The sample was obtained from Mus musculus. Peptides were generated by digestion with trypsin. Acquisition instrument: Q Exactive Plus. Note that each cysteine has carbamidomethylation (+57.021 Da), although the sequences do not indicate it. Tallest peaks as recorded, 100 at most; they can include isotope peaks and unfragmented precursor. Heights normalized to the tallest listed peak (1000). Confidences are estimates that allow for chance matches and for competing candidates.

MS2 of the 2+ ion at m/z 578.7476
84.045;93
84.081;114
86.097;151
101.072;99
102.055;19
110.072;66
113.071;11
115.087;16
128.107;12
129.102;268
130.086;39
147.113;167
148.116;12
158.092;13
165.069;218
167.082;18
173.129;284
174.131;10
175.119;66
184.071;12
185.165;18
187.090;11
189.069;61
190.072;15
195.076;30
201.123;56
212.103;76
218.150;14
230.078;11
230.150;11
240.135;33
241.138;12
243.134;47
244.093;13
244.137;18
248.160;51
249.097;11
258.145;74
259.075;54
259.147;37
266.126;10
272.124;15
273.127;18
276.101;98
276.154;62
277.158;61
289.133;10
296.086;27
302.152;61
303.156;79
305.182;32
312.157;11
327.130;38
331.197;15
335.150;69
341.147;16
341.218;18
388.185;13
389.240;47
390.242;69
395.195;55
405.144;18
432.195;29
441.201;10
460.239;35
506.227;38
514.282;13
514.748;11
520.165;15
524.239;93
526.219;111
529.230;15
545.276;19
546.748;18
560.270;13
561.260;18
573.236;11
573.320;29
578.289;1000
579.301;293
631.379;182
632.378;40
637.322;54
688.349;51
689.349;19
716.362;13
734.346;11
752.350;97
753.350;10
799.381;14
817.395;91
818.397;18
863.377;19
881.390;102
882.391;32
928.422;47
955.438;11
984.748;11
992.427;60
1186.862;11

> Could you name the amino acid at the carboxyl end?
K, that is, lysine.

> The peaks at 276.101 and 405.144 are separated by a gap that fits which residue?
That is a gap of 129.043, so it matches glutamate (E) (residue mass 129.043).

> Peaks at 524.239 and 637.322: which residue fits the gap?
For a gap of 113.083, the match is leucine or isoleucine (L/I), with residue mass 113.084.

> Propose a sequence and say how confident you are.
M[+15.9949]QEDIEM[+15.9949]TK (99%)

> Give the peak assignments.
147.113 y1 +K
248.160 y2 +T
395.195 y3 +M[+15.9949]
524.239 y4 +E
637.322 y5 +I
752.350 y6 +D
881.390 y7 +E
441.201 y7^2
276.101 b2 +M[+15.9949]Q
405.144 b3 +E
520.165 b4 +D
129.102 y1-H2O
130.086 y1-NH3
230.150 y2-H2O
331.197 y3-CH4SO
460.239 y4-CH4SO
506.227 y4-H2O
573.320 y5-CH4SO
688.349 y6-CH4SO
817.395 y7-CH4SO
863.377 y7-H2O
432.195 y7-H2O^2
992.427 y8-NH3
212.103 b2-CH4SO
259.075 b2-NH3
341.147 b3-CH4SO
546.748 p-CH4SO^2
84.045 imm. E-H2O
84.081 imm. K-NH3
86.097 imm. L/I
101.072 imm. Q
102.055 imm. E
148.116 y1+i
689.349 y6-CH4SO+i
753.350 y6+i
818.397 y7-CH4SO+i
882.391 y7+i

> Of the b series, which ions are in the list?
b2, b3 and b4.